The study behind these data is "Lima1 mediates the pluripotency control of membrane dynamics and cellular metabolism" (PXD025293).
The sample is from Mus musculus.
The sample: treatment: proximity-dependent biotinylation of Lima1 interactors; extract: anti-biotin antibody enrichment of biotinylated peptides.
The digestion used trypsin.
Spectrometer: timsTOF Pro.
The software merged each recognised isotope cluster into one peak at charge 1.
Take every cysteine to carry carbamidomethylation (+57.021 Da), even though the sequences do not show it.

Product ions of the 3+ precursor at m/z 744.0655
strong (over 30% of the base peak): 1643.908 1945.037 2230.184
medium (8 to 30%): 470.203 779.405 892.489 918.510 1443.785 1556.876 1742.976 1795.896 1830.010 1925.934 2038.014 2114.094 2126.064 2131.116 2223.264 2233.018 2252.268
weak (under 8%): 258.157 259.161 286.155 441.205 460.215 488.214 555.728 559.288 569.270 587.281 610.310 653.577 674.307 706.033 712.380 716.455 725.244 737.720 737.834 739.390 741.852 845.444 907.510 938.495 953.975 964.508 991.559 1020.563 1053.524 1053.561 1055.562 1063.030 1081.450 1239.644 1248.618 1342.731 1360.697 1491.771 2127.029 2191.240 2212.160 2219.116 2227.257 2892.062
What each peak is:
y7 779.405
y8 892.489
y9 991.559
y13 1443.785
y14 1556.876
y15 1643.908
y16 1742.976
y17 1830.010
y18 1945.037
y19 2131.116
b2 286.155
b4 488.214
b5 587.281
b6 674.307
b11 1239.644
y18-NH3++ 964.508
y19-NH3 2114.094
b4-H2O 470.203
b5-H2O 569.270
a2 258.157
a4 460.215
a5 559.288
p 2230.184
Putative peptide: VWDSVSLTTLHVIGLGTFER
Confidence: 0.99
Modified residues: none
Molecular formula: C102H160N26O30
Theoretical neutral mass: 2229.1794 Da
Backbone bonds with an ion: 10 of 19
Measured neutral mass: 2229.175 Da